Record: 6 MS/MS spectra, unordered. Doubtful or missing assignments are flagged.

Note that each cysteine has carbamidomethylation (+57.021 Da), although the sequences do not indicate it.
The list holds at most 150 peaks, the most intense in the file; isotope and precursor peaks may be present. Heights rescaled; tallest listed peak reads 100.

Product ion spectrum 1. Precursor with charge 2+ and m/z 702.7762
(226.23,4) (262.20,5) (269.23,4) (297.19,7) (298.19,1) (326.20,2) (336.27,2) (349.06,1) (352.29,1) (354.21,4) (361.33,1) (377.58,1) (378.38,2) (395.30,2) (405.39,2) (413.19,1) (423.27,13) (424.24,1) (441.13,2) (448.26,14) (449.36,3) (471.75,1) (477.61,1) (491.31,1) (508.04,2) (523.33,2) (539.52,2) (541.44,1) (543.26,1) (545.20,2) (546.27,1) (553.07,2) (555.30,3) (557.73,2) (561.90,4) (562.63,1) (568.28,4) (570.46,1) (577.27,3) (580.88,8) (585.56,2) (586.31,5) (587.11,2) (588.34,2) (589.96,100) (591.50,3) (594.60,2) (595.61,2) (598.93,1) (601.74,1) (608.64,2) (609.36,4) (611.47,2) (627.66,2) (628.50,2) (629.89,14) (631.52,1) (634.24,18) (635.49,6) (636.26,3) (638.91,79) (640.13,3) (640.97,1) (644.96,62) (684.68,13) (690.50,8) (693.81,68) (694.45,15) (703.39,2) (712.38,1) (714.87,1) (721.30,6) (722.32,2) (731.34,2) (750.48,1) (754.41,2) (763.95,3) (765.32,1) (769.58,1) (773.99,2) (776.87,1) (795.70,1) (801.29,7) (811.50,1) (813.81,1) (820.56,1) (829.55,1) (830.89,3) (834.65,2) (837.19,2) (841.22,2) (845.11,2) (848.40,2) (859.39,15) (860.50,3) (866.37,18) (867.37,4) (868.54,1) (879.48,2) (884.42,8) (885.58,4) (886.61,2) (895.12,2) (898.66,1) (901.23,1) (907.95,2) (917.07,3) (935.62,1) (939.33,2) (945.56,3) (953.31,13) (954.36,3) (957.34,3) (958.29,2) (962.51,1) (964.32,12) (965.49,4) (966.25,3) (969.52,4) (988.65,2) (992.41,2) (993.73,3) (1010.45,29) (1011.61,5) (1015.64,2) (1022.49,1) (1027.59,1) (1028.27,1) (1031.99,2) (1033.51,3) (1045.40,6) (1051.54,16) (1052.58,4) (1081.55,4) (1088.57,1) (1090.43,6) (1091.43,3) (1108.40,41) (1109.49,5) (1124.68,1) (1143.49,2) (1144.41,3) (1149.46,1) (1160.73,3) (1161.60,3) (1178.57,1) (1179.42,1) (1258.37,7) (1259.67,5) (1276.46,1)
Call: AGPAGSYS[Phospho]GEWDK, probability 95%
Intensity explained: 63%
Observed mass: 1403.538 Da
Interpreted peaks:
y2: 262.20
y3: 448.26
y4: 577.27
y5: 634.24
y6: 801.29
y7: 964.32
y8: 1051.54
y9: 1108.40
y11^2+: 638.91
b3: 226.23
b4: 297.19
b5: 354.21
b6: 441.13
b10: 957.34
b11: 1143.49
b12: 1258.37
y7-98: 866.37
y8-98: 953.31
y9-98: 1010.45
y9-18: 1090.43
y10-98: 1081.55
y11-98^2+: 589.96
y11-18^2+: 629.89
b6-18: 423.27
b7-18: 586.31
b10-98: 859.39
b11-98: 1045.40
a4: 269.23
precursor-18^2+: 693.81
b6-18 M+1: 424.24
y3 M+1: 449.36
b7-18 M+1: 587.11
b10-98 M+1: 860.50
y7-98 M+1: 867.37
y8-98 M+1: 954.36
b10 M+1: 958.29
y7 M+1: 965.49
y9-98 M+1: 1011.61
y8 M+1: 1052.58
y9 M+1: 1109.49

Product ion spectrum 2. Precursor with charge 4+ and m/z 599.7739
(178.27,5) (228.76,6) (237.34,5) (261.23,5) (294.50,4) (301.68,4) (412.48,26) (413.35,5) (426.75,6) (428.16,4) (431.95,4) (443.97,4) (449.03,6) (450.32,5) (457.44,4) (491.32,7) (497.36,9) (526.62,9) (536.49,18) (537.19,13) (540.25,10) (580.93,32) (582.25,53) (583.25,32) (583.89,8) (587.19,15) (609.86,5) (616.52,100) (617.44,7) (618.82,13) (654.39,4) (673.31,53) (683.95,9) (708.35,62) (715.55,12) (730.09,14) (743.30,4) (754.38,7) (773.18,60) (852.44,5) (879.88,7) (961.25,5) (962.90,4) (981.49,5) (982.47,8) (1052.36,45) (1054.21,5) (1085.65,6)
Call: AS[Phospho]GLTQDVEAIAAQFNDETAHK, probability 60%; else ASGLT[Phospho]QDVEAIAAQFNDETAHK, probability 25%
Observed mass: 2395.066 Da
Interpreted peaks (first sequence):
y3^2+: 178.27
y4^2+: 228.76
y8: 961.25
y10^2+: 580.93
y11^2+: 616.52
y12^2+: 673.31
y13^2+: 708.35
y14^2+: 773.18
y16^2+: 879.88
y16^3+: 587.19
b8: 852.44
b9: 981.49
b10: 1052.36
b10^2+: 526.62
b12^2+: 618.82
b13^2+: 654.39
b6-98: 540.25
b8-98: 754.38
b12-18^2+: 609.86

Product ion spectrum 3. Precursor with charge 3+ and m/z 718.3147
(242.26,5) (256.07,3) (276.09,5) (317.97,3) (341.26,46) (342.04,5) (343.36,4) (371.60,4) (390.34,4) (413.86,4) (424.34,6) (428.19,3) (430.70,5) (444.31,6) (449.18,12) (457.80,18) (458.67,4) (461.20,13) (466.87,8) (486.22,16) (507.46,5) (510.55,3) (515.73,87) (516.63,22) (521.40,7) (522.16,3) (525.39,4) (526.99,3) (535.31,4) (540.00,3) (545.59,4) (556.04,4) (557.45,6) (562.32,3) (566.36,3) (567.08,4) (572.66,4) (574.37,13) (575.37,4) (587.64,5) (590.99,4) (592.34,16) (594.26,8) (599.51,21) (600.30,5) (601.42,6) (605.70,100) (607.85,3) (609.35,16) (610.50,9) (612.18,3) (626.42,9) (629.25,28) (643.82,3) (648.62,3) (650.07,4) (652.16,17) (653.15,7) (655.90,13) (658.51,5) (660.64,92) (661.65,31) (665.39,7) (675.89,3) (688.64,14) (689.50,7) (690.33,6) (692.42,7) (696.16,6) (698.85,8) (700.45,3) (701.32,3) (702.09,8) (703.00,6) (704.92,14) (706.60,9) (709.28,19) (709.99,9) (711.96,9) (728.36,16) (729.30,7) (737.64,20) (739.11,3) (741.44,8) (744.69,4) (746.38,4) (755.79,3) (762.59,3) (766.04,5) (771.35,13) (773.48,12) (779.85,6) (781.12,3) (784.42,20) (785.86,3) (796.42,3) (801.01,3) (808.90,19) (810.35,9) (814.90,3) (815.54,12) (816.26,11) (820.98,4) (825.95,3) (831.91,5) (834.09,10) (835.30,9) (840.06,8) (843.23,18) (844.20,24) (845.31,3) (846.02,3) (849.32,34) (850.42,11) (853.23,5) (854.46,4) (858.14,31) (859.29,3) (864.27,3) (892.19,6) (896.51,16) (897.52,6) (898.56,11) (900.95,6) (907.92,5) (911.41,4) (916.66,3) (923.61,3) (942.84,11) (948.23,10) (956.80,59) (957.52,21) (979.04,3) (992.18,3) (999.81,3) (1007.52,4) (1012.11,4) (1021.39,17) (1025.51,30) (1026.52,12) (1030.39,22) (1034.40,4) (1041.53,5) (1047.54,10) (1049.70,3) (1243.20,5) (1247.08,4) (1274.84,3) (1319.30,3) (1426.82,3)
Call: LGAPEGSDGSAT[Phospho]PPRAST[Phospho]PPK, probability 55%; else LGAPEGSDGS[Phospho]ATPPRAST[Phospho]PPK, probability 25%; else LGAPEGSDGSAT[Phospho]PPRAS[Phospho]TPPK, probability 10%
Observed mass: 2151.922 Da
Interpreted peaks (first sequence):
y3: 341.26
y5: 609.35
y9: 1030.39
y9^2+: 515.73
y14^2+: 771.35
y18^2+: 956.80
b3: 242.26
b6: 525.39
b9: 784.42
b15^2+: 737.64
b17^2+: 816.26
y4-98: 424.34
y5-17: 592.34
y13-18^2+: 704.92
b8-18: 709.28
b12-98: 1025.51
b15-98^2+: 688.64
b15-18^2+: 728.36
b18-98^2+: 858.14
y17^3+ or y18-98^3+: 605.70
b12-98 M+1: 1026.52

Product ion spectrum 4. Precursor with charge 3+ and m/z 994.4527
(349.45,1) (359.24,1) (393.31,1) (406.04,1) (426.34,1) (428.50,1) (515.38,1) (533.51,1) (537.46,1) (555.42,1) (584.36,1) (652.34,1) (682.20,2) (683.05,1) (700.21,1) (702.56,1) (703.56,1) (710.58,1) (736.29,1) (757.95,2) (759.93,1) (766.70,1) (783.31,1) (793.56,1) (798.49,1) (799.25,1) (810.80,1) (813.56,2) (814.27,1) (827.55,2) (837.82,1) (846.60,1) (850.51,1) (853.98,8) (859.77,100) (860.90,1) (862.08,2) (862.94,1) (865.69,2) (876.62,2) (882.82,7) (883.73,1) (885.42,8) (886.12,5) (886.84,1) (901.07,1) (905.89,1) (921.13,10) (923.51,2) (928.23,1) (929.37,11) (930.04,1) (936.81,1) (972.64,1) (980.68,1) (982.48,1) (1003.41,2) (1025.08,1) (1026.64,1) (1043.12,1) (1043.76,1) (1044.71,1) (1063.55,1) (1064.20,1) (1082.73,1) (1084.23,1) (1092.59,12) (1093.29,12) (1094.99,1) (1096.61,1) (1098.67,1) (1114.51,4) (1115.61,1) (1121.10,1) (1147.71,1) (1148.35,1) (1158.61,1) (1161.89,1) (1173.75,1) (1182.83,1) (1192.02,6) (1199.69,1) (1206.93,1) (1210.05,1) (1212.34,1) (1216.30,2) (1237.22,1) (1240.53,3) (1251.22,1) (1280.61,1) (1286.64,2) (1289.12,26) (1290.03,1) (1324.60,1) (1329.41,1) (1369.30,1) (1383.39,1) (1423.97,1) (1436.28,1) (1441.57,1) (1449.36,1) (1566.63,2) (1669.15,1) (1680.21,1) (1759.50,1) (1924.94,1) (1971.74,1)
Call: S[Phospho]AS[Phospho]PPPTPFVAPSAVNQDVVSAFEAAHK, probability 65%; else SAS[Phospho]PPPT[Phospho]PFVAPSAVNQDVVSAFEAAHK, probability 20%; else S[Phospho]ASPPPT[Phospho]PFVAPSAVNQDVVSAFEAAHK, probability 5%
Observed mass: 2980.336 Da
Interpreted peaks (first sequence):
y17^2+: 885.42
y18^2+: 921.13
y21^2+: 1092.59
y23^2+: 1192.02
y24^2+: 1240.53
y25^2+: 1289.12
y25^3+: 859.77
y17-18^2+: 876.62
y26-98^3+: 882.82
b11-98: 1114.51
b11-98 M+1: 1115.61

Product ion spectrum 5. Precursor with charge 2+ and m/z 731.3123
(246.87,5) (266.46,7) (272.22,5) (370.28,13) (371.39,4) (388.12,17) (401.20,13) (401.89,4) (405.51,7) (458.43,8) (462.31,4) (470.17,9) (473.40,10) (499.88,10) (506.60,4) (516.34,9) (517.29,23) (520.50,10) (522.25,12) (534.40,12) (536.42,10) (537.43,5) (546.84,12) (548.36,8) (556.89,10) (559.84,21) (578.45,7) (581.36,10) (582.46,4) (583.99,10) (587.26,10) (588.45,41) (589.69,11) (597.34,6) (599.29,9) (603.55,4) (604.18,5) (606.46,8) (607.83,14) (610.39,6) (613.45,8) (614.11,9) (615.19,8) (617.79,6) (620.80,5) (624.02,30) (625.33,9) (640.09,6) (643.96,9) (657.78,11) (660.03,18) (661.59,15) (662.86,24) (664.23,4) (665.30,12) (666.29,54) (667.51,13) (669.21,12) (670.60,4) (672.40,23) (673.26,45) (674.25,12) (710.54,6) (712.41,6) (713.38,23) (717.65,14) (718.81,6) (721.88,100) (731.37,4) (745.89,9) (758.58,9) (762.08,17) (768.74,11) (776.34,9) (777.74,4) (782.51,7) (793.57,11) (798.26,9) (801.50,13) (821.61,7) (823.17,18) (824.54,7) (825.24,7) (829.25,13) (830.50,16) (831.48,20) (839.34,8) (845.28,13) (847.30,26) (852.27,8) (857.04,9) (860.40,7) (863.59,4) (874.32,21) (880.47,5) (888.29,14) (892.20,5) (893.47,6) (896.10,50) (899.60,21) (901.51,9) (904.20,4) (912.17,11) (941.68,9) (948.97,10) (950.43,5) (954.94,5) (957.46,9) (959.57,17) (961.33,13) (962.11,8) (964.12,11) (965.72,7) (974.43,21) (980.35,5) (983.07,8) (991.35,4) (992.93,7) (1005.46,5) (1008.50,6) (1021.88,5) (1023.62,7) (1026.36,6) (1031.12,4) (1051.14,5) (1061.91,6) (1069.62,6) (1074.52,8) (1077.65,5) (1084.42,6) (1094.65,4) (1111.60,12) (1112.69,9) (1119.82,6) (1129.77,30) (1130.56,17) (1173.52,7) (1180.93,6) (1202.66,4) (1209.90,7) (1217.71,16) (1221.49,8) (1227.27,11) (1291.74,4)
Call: S[Phospho]M[Oxidation]STEELAEQLK, probability 45%; else SM[Oxidation]S[Phospho]TEELAEQLK, probability 40%; else SM[Oxidation]ST[Phospho]EELAEQLK, probability 15%
Observed mass: 1460.610 Da
Interpreted peaks (first sequence):
y4: 517.29
y5: 588.45
y7: 830.50
y8: 959.57
b7: 874.32
b9: 1074.52
y3-18: 370.28
b5-18: 614.11
b7-98: 776.34
b8-98: 847.30
a5: 604.18
precursor-18^2+: 721.88
y3-18 M+1: 371.39

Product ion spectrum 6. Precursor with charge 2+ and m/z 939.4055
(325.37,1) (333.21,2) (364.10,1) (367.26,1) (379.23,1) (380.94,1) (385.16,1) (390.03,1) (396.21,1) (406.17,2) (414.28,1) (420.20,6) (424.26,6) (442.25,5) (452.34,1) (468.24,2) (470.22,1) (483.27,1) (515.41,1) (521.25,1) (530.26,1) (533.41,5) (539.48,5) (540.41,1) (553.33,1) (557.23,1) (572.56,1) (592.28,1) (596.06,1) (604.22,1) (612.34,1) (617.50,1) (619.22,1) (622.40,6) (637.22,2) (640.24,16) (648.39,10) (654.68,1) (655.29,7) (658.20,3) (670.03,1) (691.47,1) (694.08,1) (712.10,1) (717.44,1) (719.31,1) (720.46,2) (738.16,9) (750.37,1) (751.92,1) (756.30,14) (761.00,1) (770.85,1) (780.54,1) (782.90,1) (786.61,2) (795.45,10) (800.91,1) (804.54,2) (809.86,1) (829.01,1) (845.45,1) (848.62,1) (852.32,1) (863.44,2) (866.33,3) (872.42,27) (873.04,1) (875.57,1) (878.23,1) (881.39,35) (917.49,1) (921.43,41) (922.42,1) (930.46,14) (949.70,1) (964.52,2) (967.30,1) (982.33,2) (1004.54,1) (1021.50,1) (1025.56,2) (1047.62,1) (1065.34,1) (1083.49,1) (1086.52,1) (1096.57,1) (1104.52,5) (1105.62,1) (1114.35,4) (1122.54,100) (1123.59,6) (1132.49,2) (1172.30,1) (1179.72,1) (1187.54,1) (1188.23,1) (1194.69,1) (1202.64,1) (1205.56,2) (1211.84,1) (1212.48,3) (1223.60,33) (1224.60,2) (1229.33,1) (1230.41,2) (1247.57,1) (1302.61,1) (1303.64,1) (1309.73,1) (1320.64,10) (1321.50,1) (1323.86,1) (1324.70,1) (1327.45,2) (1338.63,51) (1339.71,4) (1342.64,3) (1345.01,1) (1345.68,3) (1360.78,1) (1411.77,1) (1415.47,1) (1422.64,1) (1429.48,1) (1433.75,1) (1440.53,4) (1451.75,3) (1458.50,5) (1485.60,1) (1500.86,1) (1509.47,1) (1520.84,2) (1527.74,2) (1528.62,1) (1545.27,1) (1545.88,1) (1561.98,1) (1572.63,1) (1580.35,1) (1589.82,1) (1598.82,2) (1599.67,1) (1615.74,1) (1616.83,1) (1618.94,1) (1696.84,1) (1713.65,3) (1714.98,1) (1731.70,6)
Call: ATSS[Phospho]IDTPETFDLSADK, probability 75%; else ATS[Phospho]SIDTPETFDLSADK, probability 20%
Observed mass: 1876.796 Da
Interpreted peaks (first sequence):
y4: 420.20
y5: 533.41
y6: 648.39
y7: 795.45
y9: 1025.56
y10: 1122.54
y11: 1223.60
y12: 1338.63
y13: 1451.75
b6: 655.29
b7: 756.30
b11: 1230.41
b12: 1345.68
b13: 1458.50
b16: 1731.70
y10-18: 1104.52
y12-18: 1320.64
b5-98: 442.25
b6-98: 557.23
b6-18: 637.22
b7-98: 658.20
b7-18: 738.16
b9-18: 964.52
b11-98: 1132.49
b11-18: 1212.48
b12-98: 1247.57
b13-18: 1440.53
b14-18: 1527.74
b15-18: 1598.82
b16-18: 1713.65
precursor-18^2+: 930.46
y10-18 M+1: 1105.62
y10 M+1: 1123.59
y11 M+1: 1224.60
y12-18 M+1: 1321.50
y12 M+1: 1339.71
b14-18 M+1: 1528.62
b15-18 M+1: 1599.67

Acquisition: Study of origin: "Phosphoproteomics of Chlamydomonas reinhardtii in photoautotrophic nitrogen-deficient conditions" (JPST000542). Phosphopeptide-enriched digests of Chlamydomonas cells analysed by LC-MS/MS on an LTQ Orbitrap. Enzyme used for proteolysis: trypsin. MS/MS acquired on LTQ Orbitrap. Fragments were measured at unit resolution, so match them within 0.5 m/z.